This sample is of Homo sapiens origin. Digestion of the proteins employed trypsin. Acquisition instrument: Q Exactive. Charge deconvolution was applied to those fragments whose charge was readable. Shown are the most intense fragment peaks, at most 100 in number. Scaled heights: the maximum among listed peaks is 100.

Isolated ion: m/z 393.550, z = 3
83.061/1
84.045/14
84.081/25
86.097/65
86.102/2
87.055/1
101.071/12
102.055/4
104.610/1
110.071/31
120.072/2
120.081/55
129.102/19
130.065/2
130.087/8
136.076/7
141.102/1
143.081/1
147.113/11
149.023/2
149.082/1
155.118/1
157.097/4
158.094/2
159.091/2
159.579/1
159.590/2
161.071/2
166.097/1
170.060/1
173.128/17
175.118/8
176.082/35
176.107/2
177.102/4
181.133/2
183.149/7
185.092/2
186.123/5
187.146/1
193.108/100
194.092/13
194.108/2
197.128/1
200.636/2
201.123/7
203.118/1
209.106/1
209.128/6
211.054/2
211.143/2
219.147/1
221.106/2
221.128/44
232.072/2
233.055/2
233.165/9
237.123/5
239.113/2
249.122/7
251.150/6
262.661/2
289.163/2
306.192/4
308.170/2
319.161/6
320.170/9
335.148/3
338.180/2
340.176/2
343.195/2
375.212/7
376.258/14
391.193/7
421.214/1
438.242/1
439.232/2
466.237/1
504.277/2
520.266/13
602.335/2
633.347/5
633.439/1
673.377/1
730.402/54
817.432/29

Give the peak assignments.
m/z 175.118: y1
m/z 335.148: y2
m/z 520.266: y3
m/z 633.347: y4
m/z 730.402: y5
m/z 817.432: y6
m/z 249.122: b2
m/z 158.094: y1-NH3
m/z 221.128: a2
m/z 86.097: imm L/I
m/z 120.081: imm F

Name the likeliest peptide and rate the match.
TFISPIK(cam)C(cam)R
How sure: 90%

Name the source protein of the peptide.
Complement C3 (C3, P01024), residues 1583 to 1591.

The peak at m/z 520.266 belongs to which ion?
m/z 520.266 is identified as y3, representing the last 3 residues (KCR), charge 1+.

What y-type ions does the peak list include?
y1, y2, y3, y4, y5 and y6.